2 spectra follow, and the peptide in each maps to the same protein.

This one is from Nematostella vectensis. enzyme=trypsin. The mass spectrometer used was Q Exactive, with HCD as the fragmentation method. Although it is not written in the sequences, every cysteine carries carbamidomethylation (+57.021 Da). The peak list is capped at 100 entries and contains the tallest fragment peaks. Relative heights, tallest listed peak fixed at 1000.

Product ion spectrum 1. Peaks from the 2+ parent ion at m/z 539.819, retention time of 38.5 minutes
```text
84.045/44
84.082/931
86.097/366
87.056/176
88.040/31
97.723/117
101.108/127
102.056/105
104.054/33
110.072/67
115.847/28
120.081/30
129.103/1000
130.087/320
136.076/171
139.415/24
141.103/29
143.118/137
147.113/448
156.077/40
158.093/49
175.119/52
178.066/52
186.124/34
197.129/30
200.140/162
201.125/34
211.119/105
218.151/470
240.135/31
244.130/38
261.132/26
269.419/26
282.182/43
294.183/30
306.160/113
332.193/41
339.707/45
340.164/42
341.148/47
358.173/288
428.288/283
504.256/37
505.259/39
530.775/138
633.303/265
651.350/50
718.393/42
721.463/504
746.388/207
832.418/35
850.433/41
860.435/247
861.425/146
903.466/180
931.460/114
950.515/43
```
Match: KNDPPVPLAK
Confidence: 98%
Peak labels: y1 +K at 147.113 | y2 +A at 218.151 | y4 +PL at 428.288 | y7 +PPV at 721.463 | b3 +KND at 358.173 | b6 +PPV at 651.350 | y1-H2O at 129.103 | y1-NH3 at 130.087 | y2-H2O at 200.140 | y2-NH3 at 201.125 | b3-H2O at 340.164 | b3-NH3 at 341.148 | a1 at 101.108 | PLA internal at 282.182 | PPV internal at 294.183 | imm. K-NH3 at 84.082 | imm. L/I at 86.097 | imm. N at 87.056 | imm. D at 88.040

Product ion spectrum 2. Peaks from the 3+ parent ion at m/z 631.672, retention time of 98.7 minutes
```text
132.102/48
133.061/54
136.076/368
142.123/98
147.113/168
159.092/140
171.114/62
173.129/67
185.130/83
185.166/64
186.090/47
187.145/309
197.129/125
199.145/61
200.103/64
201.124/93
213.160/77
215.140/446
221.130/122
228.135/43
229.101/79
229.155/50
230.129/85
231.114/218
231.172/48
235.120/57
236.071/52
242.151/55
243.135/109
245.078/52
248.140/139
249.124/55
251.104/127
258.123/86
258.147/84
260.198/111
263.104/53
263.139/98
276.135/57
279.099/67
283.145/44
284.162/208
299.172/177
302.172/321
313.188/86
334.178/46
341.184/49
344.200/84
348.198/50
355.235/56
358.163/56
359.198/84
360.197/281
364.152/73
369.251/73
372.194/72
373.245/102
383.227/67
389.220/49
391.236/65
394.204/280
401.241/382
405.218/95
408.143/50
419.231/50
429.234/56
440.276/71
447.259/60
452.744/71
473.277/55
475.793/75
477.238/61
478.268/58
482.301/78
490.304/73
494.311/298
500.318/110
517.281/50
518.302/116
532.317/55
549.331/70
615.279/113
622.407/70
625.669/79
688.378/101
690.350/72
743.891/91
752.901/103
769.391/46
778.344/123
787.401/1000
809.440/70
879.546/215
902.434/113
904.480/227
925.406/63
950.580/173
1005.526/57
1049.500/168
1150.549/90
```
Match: QFLEDYFAGSLKPHIK
Confidence: 99%
Peak labels: y1 +K at 147.113 | y2 +I at 260.198 | y4 +PH at 494.311 | y5 +K at 622.407 | y8 +GSL at 879.546 | y8++ at 440.276 | y9 +A at 950.580 | y9++ at 475.793 | y10++ +F at 549.331 | y12++ +DY at 688.378 | y13++ +E at 752.901 | y14++ +L at 809.440 | b2 +QF at 276.135 | b3 +L at 389.220 | y13-H2O++ at 743.891 | b2-H2O at 258.123 | b3-NH3 at 372.194 | b5-H2O at 615.279 | b6-H2O at 778.344 | b7-H2O at 925.406 | a2 at 248.140 | precursor-H2O+++ at 625.669 | GSL internal at 258.147 | LED internal at 358.163 | EDY internal at 408.143 | imm. Y at 136.076

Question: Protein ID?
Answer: Protein disulfide-isomerase (NEMVEDRAFT_v1g218982, A7SXD7).

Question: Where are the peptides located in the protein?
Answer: KNDPPVPLAK (66-75), QFLEDYFAGSLKPHIK (336-351).

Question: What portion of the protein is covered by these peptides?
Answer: The coverage comes to 26 of 487 residues, or 5%.